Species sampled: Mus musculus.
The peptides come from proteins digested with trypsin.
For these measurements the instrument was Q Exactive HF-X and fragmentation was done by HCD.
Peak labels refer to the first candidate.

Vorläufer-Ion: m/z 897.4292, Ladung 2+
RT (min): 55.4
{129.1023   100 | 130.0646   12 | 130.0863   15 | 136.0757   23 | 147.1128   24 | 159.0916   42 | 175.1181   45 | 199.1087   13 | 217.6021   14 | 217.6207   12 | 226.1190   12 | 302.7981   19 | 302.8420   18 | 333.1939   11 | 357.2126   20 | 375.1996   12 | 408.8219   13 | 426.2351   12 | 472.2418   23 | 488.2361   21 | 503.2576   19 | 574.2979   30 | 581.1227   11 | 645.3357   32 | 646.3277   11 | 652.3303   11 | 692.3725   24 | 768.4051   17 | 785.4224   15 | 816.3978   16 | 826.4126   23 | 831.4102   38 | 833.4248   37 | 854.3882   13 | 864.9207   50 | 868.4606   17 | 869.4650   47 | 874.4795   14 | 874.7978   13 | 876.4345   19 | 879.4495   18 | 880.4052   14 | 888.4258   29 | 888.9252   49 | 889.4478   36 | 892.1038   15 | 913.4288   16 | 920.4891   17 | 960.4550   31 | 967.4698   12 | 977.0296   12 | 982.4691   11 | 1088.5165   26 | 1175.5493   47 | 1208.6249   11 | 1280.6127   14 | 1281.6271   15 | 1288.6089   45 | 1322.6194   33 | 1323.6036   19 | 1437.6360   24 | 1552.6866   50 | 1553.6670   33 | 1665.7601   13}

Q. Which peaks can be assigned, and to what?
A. 159.09 is imm W, 175.12 is y1, 357.21 is b3, 375.20 is y3, 472.24 is b4, 503.26 is y4, 574.30 is y5, 645.34 is y6, 816.40 is b7-H2O, 831.41 is y7, 888.43 is parent-H2O++, 888.93 is parent-NH3++, 960.46 is y8, 1088.52 is y9, 1175.55 is y10, 1322.62 is y11, 1437.64 is y12, 1552.69 is y13, 1665.76 is y14

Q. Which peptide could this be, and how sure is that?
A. KIDDFSQEWAAQAER (99%)

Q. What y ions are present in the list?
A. y1, y3, y4, y5, y6, y7, y8, y9, y10, y11, y12, y13 and y14.

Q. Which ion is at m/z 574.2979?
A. m/z: 574.2979 | Ion: y5 | Description: the last 5 residues (AQAER), charge 1+